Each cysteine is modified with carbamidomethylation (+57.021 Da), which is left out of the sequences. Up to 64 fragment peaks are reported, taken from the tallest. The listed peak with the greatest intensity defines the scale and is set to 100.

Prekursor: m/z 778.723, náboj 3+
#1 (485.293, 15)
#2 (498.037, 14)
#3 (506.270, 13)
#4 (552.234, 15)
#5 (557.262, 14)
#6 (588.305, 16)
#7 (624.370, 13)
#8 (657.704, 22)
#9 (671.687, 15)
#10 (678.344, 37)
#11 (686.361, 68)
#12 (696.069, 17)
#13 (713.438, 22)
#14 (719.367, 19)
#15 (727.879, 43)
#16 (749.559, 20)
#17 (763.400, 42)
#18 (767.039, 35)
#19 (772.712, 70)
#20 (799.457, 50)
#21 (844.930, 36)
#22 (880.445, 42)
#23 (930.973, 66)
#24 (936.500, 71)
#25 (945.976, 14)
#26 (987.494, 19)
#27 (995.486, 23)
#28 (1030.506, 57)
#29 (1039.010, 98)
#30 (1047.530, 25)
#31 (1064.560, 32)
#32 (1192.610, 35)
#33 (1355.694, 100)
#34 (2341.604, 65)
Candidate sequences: {"EKSETAYAVYQQHLSNRPVN": "confident, 99%"}
Modified residues: none
Elemental formula: C101H156N30O34
Theoretical neutral mass: 2333.1400 Da
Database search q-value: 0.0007
Precursor neutral mass: 2333.147 Da
Termini: one end was not made by the enzyme
Annotated peaks:
557.262  b5-18
588.305  y10-17(2+)
678.344  y11(2+)
686.361  y6
719.367  y12-17(2+)
727.879  y12(2+)
763.400  y13(2+)
772.712  prec-18(3+)
844.930  y14(2+)
880.445  y15(2+)
930.973  y16(2+)
936.500  y8
995.486  y17(2+)
1030.506  y18-17(2+)
1039.010  y18(2+)
1047.530  y9-17
1064.560  y9
1192.610  y10
1355.694  y11

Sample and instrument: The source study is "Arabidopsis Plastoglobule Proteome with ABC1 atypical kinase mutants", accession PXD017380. Species sampled: Arabidopsis thaliana. Conditions of this sample: strain: Col-0; time: 2.5 weeks growth; medium: soil, 16 hour photoperiod. Cleavage enzyme: trypsin. Recorded on Q Exactive.